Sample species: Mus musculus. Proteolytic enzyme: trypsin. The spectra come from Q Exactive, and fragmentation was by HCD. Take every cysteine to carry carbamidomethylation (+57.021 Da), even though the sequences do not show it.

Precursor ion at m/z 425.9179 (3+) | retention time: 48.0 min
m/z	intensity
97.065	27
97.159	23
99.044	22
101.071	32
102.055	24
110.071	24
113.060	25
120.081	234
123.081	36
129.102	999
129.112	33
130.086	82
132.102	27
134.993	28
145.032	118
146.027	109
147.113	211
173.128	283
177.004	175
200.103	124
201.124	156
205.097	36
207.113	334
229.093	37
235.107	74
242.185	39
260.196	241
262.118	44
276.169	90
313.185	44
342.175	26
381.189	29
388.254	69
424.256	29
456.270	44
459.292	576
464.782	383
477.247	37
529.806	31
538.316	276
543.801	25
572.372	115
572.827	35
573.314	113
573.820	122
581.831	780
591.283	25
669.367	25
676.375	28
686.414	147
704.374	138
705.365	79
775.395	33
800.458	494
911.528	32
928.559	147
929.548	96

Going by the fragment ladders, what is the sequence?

Neutral precursor mass: 1274.732 Da, from m/z 425.9179 at charge 3+.

Reading from the C-terminal end, the y series starts at water plus a proton (19.018):
y1 147.113: +128.095 = K
y2 260.196: +113.083 = L/I
y3 388.254: +128.058 = Q
y4 459.292: +71.038 = A
y5 572.372: +113.080 = L/I
y6 686.414: +114.042 = N
y7 800.458: +114.044 = N
y8 928.559: +128.101 = K
From the last y ion up to MH+: 347.18 = an unresolved gap

Stepping through the b ions from the N-terminus, beginning from a proton (1.007):
b2 201.124: +200.117 = a mass that would fit L/I + S, or T + V
b(n) 704.374: +503.250 = an unresolved gap

Joining the ladders at b 201.124 and y 928.559: 147.06 = F

That gives [200.117 Da]FKNNLAQLK; these steps do not settle the rest. I and L are not distinguished.

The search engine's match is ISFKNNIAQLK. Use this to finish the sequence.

The gap of 200.117 is IS, calculated 200.116.
Whole peptide: calculated 1274.735 Da, measured 1274.732.

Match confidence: 99%
Identified fragments:
147.113	y(1)
260.196	y(2)
388.254	y(3)
459.292	y(4)
572.372	y(5)
686.414	y(6)
800.458	y(7)
928.559	y(8)
464.782	y(8)^2
538.316	y(9)^2
581.831	y(10)^2
201.124	b(2)
704.374	b(6)
129.102	y(1)-18
130.086	y(1)-17
242.185	y(2)-18
911.528	y(8)-17
456.270	y(8)-17^2
529.806	y(9)-17^2
572.827	y(10)-18^2
173.128	a(2)
676.375	a(6)
200.103	int AQ
207.113	int SF-28
229.093	int NN
235.107	int SF
276.169	int FK
313.185	int IAQ
342.175	int NNI
477.247	int SFKN
101.071	immonium Q
120.081	immonium F